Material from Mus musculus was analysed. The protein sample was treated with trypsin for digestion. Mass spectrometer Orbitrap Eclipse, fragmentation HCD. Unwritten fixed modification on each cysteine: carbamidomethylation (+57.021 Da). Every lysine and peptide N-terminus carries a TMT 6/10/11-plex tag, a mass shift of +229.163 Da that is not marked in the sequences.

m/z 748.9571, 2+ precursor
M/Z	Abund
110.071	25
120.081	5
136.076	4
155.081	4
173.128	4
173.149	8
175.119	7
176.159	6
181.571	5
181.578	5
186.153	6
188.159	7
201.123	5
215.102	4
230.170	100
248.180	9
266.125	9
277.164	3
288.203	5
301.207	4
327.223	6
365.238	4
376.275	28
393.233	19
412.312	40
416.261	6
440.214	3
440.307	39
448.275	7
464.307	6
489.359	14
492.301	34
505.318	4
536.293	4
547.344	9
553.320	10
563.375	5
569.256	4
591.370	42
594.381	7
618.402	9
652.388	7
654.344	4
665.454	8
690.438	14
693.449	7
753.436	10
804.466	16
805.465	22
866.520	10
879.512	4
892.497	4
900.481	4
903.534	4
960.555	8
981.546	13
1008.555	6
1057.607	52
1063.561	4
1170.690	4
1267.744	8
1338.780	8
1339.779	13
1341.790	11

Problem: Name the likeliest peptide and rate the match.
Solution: PLPGVGEELK (confident)

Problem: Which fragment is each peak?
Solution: 230.170: tag ion, 327.223: b1, 376.275: y1, 412.312: a2, 440.214: PGVGE internal, 440.307: b2, 489.359: y2, 569.256: PGVGEE internal, 594.381: b4, 618.402: y3, 665.454: a5, 693.449: b5, 804.466: y5, 879.512: b7, 903.534: y6, 960.555: y7, 1008.555: b8, 1057.607: y8, 1170.690: y9

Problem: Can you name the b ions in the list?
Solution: b1, b2, b4, b5, b7 and b8.